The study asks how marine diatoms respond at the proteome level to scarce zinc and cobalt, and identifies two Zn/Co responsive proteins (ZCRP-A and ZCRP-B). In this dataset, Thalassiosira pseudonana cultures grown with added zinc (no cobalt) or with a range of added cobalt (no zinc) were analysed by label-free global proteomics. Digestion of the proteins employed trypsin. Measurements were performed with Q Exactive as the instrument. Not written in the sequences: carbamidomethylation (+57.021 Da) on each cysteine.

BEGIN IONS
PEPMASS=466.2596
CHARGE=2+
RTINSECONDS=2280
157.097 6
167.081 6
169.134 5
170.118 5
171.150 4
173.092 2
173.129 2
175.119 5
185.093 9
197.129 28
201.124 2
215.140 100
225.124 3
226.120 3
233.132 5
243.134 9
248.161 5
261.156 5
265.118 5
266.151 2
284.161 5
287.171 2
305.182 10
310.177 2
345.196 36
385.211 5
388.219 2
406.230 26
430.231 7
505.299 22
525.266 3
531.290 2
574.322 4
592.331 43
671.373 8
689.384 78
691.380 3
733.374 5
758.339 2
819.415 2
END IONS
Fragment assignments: 248.161 [y2], 305.182 [y3], 406.230 [y4], 505.299 [y5], 592.331 [y6], 689.384 [y7], 345.196 [y7++], 243.134 [b2], 287.171 [y3-H2O], 388.219 [y4-H2O], 574.322 [y6-H2O], 671.373 [y7-H2O], 225.124 [b2-H2O], 215.140 [a2], 157.097 [internal-PS-CO], 167.081 [internal-PS-H2O], 173.129 [internal-VT-CO], 185.093 [internal-PS], 201.124 [internal-VT], 266.151 [internal-PSV-H2O], 284.161 [internal-PSV], 385.211 [internal-PSVT]
Leading candidate: EIPSVTGTK, 99%
Formula: C40H70N10O15
Calculated monoisotopic mass: 930.5022 Da
Bond coverage: 6 of 8
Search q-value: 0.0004